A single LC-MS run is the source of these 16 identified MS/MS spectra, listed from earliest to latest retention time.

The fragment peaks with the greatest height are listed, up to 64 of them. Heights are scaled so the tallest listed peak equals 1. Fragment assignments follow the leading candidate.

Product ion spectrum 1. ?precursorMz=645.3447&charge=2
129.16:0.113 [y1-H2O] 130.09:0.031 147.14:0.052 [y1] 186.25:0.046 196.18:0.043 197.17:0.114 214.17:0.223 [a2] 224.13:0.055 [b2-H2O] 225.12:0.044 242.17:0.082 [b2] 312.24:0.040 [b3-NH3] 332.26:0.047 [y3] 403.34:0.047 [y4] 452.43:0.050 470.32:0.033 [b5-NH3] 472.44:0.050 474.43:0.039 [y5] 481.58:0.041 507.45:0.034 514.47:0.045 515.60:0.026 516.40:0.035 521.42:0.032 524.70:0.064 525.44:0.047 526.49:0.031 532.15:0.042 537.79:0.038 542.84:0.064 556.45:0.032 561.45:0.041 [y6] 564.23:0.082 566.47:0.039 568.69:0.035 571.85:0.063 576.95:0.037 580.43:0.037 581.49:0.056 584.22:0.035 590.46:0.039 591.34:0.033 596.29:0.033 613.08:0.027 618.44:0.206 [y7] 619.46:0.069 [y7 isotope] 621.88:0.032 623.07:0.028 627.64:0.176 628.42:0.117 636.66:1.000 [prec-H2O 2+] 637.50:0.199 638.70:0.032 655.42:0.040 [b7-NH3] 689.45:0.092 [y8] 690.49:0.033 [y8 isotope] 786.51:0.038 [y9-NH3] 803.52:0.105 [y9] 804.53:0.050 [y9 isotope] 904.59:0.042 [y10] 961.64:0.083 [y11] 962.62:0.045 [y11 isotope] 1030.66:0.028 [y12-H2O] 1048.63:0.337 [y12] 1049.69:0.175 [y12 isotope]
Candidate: QLSGTNAGSAAGKK, probability 99%
PTMs: none

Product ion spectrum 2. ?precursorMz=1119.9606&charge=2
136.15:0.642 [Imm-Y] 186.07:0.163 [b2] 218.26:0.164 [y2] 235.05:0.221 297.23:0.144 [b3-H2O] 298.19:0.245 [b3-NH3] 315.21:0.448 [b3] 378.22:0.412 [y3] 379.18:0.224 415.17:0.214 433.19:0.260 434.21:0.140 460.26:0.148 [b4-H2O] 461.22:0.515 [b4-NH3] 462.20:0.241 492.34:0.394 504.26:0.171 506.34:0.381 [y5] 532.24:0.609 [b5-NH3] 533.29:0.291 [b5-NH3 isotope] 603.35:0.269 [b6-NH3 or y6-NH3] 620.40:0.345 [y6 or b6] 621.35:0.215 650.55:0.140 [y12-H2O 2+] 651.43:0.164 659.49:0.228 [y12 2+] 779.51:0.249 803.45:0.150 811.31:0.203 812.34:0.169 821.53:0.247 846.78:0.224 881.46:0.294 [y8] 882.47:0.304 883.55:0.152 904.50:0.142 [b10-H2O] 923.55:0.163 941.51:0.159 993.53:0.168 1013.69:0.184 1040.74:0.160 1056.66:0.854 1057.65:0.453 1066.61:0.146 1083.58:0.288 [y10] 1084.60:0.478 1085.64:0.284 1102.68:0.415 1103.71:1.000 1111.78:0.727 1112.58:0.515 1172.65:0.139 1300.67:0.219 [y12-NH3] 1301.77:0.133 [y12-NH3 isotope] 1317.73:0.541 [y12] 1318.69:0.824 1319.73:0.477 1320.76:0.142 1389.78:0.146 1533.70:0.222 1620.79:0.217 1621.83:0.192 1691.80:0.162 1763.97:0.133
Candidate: QGEYAASGSAPHSDC[+57.0215]TNGAC[+57.0215]AK, probability 90%
PTMs: carbamidomethylation on C15 and carbamidomethylation on C20

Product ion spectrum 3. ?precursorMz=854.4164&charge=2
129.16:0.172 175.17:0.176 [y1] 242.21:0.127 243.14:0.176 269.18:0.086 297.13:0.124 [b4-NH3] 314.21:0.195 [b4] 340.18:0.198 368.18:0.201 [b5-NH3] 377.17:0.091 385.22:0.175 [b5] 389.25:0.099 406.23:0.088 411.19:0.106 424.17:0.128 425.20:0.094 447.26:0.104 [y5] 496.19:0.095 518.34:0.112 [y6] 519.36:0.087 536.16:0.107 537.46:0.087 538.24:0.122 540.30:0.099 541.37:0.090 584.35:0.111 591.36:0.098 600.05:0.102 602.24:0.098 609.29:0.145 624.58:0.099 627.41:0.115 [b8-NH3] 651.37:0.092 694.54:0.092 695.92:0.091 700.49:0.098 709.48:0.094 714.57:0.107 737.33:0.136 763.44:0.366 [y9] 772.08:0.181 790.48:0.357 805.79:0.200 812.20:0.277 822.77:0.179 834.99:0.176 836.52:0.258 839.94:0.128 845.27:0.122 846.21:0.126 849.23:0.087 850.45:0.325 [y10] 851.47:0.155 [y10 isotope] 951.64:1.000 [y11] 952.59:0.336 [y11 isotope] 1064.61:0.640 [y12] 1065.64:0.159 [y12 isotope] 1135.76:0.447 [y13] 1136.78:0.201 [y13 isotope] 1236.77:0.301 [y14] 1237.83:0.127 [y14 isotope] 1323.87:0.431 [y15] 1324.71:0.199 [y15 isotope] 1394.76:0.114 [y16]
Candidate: AAGNASTAITSGSTAGASGR, probability 99%
PTMs: none

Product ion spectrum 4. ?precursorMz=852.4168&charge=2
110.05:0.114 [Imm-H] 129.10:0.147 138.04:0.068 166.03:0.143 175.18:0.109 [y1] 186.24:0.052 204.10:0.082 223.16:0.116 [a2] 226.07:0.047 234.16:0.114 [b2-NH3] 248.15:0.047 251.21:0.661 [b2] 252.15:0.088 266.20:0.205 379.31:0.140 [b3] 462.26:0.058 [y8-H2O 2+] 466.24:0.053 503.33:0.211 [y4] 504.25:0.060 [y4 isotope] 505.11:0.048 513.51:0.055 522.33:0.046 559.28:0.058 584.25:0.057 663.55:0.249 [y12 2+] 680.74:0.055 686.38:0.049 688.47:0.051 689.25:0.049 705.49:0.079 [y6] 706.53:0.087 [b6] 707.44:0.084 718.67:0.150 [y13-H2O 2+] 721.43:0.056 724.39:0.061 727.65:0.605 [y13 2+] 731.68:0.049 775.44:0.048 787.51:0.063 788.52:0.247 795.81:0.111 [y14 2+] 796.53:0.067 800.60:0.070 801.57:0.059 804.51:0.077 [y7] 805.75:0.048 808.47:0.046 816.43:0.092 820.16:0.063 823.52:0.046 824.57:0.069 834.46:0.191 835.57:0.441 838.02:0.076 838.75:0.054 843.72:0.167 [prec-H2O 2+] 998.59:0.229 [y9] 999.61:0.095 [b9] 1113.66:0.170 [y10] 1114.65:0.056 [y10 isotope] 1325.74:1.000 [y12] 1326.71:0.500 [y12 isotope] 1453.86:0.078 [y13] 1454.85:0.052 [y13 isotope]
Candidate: LHKPDDGHVSDAWAR, probability 99%
PTMs: none

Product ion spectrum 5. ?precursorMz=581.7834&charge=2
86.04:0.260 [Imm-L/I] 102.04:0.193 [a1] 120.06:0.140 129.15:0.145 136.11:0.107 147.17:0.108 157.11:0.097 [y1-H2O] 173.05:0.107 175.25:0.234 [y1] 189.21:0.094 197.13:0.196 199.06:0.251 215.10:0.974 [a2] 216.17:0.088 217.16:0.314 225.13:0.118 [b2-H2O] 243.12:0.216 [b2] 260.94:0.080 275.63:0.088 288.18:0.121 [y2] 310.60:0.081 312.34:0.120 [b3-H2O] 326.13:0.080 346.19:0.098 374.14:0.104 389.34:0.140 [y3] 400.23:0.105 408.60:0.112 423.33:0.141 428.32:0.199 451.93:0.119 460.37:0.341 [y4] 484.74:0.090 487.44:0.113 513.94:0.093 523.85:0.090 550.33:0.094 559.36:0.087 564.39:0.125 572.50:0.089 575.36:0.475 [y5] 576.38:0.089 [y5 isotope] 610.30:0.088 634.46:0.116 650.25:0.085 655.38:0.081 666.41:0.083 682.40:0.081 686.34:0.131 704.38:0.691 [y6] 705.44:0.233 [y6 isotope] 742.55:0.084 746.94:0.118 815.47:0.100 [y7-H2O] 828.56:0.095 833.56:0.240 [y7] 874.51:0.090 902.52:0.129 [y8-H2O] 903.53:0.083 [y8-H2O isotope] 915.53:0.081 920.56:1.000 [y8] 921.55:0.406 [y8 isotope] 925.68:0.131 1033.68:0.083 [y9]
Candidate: ELSEEDATLR, probability 99%
PTMs: none

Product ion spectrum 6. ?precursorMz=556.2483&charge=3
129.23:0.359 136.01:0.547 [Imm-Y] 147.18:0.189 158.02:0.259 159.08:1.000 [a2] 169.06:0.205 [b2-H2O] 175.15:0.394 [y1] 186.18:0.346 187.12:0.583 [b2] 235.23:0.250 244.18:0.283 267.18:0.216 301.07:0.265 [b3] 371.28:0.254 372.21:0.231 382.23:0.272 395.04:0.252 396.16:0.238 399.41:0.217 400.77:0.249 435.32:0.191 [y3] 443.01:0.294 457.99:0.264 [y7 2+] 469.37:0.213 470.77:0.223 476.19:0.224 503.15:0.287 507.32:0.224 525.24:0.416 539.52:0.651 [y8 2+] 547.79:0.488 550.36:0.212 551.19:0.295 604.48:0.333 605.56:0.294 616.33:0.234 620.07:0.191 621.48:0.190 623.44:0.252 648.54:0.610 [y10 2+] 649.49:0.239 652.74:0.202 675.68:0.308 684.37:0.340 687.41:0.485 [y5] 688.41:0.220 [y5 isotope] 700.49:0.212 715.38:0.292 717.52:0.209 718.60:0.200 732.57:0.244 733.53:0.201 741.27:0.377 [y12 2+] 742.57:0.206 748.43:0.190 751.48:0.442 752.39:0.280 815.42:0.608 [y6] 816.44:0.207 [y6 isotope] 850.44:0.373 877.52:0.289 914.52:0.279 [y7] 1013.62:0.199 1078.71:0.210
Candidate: DANASMYVQHDIM[+15.9949]R, probability 99%
PTMs: oxidation on M13

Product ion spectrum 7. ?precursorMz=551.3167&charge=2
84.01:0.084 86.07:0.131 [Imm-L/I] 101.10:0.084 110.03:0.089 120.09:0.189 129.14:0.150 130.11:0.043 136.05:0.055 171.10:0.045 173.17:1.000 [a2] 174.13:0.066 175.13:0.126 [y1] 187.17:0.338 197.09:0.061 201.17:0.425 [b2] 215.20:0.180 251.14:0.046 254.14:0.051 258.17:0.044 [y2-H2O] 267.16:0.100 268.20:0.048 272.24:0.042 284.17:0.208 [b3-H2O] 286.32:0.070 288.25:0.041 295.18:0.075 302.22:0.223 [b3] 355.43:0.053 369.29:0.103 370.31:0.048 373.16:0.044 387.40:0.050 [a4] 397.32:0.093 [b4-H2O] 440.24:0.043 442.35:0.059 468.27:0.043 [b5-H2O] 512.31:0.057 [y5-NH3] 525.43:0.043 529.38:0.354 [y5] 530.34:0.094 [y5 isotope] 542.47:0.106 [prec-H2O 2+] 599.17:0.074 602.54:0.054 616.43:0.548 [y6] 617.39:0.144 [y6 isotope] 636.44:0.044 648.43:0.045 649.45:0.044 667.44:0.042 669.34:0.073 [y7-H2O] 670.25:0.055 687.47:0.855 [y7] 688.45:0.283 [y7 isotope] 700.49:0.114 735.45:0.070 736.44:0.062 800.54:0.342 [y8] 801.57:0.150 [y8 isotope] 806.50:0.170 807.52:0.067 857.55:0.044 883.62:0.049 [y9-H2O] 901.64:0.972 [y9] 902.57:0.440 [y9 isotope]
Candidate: TVTLASPVGTR, probability 99%
PTMs: none

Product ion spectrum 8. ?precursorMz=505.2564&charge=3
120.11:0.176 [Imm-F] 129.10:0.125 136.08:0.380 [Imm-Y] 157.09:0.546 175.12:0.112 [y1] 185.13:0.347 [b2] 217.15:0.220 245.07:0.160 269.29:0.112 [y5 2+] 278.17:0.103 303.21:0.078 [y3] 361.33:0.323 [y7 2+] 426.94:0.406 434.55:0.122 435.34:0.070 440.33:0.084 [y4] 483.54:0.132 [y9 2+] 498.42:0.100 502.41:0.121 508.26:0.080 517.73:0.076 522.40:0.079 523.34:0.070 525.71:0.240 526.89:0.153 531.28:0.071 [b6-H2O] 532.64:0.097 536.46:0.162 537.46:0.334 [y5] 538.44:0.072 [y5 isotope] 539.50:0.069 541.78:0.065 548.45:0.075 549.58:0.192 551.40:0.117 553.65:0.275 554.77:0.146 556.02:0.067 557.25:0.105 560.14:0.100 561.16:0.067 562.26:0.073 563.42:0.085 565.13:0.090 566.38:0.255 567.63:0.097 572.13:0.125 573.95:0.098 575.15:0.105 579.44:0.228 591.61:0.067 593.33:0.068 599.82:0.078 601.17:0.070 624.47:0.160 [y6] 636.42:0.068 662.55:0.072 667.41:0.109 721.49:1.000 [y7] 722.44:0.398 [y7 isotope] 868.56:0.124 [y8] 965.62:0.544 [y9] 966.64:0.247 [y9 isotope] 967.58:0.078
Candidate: LAGGYSPFPSPHGAR, probability 99%
PTMs: none

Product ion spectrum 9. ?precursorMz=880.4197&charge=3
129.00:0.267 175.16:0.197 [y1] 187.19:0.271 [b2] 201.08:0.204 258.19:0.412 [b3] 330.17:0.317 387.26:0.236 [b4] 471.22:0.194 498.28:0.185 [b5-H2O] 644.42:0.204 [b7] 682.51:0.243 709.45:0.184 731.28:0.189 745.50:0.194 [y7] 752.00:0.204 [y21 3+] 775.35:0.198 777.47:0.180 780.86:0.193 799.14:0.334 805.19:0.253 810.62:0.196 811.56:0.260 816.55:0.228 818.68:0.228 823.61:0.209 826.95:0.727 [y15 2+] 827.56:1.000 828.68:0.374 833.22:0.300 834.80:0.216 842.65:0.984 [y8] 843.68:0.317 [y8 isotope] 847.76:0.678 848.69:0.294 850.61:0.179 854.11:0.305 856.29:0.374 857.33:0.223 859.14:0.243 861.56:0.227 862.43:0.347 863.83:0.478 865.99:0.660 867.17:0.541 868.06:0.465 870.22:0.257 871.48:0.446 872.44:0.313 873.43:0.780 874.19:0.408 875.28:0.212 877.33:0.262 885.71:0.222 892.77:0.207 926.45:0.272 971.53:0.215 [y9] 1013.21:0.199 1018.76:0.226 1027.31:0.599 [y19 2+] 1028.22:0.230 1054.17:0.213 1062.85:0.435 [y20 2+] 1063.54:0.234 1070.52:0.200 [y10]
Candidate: GEAEEAGEVDPKDKNVEPAALGEER, probability 99%
PTMs: none

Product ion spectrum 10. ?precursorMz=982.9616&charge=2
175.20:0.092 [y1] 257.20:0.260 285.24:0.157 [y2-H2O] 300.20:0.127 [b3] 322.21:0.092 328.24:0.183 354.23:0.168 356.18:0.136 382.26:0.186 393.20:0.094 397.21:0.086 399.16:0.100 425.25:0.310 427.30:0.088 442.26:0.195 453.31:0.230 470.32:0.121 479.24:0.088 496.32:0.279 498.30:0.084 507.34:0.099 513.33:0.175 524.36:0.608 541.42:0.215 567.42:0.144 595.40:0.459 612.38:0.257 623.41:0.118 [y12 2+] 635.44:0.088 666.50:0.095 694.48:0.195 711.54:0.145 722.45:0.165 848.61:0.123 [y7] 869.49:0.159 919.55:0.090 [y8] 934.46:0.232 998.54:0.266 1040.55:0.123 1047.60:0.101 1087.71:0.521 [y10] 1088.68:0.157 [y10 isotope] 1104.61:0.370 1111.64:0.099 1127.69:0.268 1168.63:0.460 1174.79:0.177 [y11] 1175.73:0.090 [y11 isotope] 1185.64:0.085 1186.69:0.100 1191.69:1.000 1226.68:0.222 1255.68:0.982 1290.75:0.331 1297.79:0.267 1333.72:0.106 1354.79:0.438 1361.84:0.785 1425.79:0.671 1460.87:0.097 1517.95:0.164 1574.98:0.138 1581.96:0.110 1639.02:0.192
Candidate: EVASM[+15.9949]EGASPAAFQAAQQR, probability 90%
PTMs: oxidation on M5

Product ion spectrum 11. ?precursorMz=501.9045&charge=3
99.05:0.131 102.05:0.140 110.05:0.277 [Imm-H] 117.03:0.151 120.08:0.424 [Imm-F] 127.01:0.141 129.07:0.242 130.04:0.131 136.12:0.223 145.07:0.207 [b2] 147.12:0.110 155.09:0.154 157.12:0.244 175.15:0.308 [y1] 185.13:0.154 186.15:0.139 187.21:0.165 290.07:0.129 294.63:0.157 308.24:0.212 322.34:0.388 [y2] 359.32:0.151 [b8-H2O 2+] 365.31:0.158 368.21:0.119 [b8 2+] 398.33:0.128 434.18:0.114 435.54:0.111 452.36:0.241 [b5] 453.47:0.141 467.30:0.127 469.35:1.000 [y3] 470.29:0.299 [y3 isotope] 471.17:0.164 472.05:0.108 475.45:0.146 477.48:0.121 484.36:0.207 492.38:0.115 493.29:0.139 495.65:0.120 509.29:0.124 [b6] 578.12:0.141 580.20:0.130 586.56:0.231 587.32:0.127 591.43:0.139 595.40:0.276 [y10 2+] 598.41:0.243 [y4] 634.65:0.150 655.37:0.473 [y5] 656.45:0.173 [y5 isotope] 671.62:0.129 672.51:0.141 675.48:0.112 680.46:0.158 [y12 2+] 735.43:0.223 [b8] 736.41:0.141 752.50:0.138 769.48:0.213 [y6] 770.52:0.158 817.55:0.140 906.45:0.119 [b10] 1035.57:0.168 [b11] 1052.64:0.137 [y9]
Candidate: GSGLHGPENGEFFR, probability 99%
PTMs: none

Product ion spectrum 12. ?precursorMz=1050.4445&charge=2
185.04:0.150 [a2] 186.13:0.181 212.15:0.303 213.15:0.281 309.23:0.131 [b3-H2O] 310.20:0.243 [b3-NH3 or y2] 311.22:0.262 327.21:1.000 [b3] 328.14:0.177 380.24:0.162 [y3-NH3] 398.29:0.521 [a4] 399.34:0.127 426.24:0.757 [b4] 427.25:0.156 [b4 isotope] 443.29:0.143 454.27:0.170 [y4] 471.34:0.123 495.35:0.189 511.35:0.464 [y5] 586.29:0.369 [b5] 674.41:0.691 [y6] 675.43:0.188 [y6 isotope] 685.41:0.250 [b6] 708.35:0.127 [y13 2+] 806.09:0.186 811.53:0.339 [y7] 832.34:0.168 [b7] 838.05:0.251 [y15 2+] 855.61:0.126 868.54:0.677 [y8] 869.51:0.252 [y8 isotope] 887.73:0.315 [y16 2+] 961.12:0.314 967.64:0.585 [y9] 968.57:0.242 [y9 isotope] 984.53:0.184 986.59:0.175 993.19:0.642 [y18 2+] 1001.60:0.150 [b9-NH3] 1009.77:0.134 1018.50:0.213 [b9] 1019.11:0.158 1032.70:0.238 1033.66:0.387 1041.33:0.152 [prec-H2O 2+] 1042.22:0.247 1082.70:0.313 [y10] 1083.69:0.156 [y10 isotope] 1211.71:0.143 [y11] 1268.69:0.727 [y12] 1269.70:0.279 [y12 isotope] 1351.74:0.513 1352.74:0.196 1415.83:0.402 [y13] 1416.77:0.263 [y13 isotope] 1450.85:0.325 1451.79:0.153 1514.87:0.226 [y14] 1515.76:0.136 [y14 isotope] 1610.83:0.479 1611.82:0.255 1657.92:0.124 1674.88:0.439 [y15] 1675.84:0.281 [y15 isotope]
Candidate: DPNVC[+57.0215]VM[+15.9949]GEDVGHYGGSYK, probability 99%
PTMs: carbamidomethylation on C5 and oxidation on M7

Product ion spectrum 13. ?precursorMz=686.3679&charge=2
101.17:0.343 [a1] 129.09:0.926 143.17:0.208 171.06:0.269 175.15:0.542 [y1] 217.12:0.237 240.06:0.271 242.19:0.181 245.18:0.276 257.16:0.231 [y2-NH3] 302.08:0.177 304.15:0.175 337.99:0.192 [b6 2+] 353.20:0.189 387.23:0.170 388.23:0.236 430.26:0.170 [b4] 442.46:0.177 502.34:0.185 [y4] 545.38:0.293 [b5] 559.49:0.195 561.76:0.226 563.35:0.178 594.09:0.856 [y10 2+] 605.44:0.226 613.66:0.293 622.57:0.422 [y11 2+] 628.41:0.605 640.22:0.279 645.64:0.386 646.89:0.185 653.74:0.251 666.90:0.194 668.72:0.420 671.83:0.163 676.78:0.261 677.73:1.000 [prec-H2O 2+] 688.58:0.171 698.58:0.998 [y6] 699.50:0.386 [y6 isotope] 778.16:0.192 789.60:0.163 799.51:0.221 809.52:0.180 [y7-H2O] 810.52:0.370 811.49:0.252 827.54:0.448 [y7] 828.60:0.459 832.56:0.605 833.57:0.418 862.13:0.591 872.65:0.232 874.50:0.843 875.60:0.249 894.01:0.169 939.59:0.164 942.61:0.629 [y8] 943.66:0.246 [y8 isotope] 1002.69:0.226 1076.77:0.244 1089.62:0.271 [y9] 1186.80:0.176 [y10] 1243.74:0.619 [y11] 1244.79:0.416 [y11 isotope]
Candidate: KGPFDEPVEVVR, probability 99%
PTMs: none

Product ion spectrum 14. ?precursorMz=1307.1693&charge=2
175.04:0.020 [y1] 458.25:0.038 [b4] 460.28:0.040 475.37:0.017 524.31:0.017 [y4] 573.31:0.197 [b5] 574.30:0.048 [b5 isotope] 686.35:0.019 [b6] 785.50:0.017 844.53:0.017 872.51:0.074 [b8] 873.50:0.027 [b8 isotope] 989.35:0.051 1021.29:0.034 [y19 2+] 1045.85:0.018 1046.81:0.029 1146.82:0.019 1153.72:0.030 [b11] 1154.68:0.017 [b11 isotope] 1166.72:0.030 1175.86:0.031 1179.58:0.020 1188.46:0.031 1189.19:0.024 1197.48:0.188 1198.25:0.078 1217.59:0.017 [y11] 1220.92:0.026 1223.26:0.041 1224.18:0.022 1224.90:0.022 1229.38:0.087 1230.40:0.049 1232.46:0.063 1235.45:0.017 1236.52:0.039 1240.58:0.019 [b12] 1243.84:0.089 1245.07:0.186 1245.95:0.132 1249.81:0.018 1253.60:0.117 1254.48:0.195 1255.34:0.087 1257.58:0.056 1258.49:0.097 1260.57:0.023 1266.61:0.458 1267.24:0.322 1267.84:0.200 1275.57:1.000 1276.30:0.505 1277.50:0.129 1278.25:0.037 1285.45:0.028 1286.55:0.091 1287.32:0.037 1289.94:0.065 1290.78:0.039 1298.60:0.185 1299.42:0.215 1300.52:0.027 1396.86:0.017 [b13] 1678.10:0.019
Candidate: TRAEDLGEAPLSRPASIPVEM[+15.9949]TTR, probability 90%
PTMs: oxidation on M21

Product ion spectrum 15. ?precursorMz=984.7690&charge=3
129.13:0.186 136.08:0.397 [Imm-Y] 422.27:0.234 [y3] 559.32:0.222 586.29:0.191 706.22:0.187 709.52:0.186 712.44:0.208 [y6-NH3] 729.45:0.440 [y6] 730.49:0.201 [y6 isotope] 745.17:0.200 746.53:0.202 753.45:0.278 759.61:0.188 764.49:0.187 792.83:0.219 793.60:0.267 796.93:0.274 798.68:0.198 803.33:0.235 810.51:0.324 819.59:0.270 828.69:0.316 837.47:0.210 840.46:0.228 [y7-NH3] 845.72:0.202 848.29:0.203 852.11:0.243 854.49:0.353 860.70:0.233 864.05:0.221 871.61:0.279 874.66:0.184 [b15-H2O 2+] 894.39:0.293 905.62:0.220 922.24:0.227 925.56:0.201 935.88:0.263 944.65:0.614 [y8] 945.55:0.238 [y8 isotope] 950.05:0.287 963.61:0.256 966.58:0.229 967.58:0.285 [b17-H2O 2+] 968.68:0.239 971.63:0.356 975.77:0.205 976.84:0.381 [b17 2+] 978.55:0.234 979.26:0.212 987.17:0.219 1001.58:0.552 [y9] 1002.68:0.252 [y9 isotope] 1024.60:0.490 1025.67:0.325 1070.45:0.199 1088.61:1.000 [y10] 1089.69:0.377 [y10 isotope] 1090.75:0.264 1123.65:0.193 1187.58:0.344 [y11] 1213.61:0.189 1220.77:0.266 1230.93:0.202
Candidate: VKDFVYSEGVDM[+15.9949]ESYVSGSQGSYM[+15.9949]QK, probability 90%
PTMs: oxidation on M12 and oxidation on M24

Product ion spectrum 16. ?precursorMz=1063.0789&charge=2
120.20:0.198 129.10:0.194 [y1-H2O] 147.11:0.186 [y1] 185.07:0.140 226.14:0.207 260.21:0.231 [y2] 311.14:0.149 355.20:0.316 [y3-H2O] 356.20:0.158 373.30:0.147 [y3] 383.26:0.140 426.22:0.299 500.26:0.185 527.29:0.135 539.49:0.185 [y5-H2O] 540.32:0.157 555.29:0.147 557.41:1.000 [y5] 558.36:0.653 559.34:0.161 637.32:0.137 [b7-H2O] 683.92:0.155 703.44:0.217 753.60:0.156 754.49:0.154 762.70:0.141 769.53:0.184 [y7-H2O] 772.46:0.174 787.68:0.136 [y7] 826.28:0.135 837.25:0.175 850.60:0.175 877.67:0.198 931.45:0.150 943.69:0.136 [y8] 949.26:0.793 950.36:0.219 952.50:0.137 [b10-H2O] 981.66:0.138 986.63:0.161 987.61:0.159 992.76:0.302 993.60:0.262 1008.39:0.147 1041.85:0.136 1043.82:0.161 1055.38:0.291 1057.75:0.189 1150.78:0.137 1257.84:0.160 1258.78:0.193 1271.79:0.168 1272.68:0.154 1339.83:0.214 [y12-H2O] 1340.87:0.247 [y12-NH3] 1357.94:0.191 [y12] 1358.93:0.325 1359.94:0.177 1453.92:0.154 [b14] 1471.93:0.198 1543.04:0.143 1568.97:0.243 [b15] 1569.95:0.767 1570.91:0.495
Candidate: AASPQEALTTVLRDDPSILK, probability 90%
PTMs: none

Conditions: The sample under study is from Toxoplasma gondii. Isolated conoid preparation run on 12% Bis-Tris SDS-PAGE, lanes cut into three sections and pooled, in-gel trypsin digestion; 2 h gradient on C18 CSH nanocolumn, Orbitrap Eclipse OT-IT-HCD. Digestion protease: trypsin. The data come from Orbitrap Eclipse. Fragment tolerance: 0.5 m/z.